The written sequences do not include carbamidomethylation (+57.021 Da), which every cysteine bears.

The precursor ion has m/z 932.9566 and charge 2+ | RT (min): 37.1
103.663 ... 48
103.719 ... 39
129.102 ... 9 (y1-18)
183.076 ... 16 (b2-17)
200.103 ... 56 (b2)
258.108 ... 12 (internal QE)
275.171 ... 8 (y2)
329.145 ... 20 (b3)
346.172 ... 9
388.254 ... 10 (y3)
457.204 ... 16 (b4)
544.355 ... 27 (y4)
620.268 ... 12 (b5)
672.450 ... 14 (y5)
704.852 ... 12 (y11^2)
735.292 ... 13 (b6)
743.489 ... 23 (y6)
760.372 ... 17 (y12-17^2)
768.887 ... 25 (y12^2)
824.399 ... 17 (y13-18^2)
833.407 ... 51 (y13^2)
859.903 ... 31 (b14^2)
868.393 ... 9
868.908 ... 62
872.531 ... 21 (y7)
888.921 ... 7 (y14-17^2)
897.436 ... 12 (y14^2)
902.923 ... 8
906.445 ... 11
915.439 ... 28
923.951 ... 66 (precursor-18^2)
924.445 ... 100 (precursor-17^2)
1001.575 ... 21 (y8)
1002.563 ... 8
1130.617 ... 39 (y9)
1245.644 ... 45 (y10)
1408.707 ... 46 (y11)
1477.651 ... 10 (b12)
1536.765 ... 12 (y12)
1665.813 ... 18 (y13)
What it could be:
1. AQEQYDEEEAKRLQK: secure, 99%
Elemental formula: C78H125N23O30
Monoisotopic mass: 1863.8963 Da
Cleavages seen: 14 of 14
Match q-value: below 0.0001
Neutral mass: 1863.899 Da

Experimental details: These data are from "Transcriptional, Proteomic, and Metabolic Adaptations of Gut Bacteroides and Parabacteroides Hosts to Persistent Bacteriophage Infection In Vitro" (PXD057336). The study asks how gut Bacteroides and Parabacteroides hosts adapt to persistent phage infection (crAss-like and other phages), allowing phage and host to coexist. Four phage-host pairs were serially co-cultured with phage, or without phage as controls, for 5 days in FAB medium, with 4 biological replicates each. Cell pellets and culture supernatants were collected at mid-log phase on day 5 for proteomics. The proteins underwent trypsin digestion. These are HCD spectra acquired on Orbitrap Exploris 480.